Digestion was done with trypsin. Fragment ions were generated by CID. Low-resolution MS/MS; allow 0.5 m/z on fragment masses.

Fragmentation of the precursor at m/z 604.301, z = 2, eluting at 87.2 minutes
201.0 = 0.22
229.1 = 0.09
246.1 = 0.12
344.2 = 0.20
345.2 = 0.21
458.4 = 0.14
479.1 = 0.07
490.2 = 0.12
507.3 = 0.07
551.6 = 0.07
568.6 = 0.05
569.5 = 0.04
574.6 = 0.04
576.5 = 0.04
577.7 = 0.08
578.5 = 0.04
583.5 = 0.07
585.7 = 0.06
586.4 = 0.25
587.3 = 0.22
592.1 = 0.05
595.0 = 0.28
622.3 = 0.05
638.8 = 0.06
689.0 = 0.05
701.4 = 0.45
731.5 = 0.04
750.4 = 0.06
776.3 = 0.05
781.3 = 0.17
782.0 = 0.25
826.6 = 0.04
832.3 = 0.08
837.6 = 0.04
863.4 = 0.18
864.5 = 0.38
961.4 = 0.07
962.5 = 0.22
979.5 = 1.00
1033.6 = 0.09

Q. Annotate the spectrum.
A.
201.0  a2
229.1  b2
246.1  y2
344.2  b3
345.2  y3
458.4  y4
490.2  y8++ or b4-NH3
507.3  b4
586.4  y5
622.3  b5
701.4  y6
750.4  b6
863.4  b7
864.5  y7
961.4  y8-H2O
962.5  b8
979.5  y8
1033.6  b9

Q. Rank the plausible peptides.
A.
  DIDYDQIVAR 99%